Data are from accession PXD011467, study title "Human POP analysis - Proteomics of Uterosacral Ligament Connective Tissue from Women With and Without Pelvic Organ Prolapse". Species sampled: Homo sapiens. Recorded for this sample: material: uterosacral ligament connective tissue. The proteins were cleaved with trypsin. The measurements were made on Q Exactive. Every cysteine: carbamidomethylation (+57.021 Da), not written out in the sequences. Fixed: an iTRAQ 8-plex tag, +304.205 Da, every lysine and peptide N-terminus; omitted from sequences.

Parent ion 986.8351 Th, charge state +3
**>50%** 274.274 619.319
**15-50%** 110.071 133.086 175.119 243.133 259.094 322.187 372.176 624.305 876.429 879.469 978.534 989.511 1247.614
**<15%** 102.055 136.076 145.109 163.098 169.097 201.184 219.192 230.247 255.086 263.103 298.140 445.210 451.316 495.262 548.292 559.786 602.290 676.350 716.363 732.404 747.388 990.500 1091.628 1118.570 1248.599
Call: GADQAELEEIAFDSSLVFIPAEFR
Confidence in the match: 99%
Precursor error: -4.4 ppm; Explained intensity: 58%; Bonds covered: 14 of 23; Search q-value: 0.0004; Protein: Collagen alpha-3(VI) chain (COL6A3, P12111); Location: 586-609; Species: Homo sapiens; Observed mass: 2957.483 Da; Order taken from the database: G1-D3, I10-S15, P20-E22
Interpreted peaks: 175.119 -> y1; 322.187 -> y2; 619.319 -> y5; 732.404 -> y6; 879.469 -> y7; 978.534 -> y8; 1091.628 -> y9; 548.292 -> b3; 676.350 -> b4; 747.388 -> b5; 876.429 -> b6; 989.511 -> b7; 1118.570 -> b8; 1247.614 -> b9; 602.290 -> y5-NH3; 169.097 -> int. PA; 243.133 -> int. EL; 259.094 -> int. EE; 263.103 -> int. FD; 298.140 -> int. PAE; 372.176 -> int. ELE; 445.210 -> int. PAEF; 102.055 -> Imm-E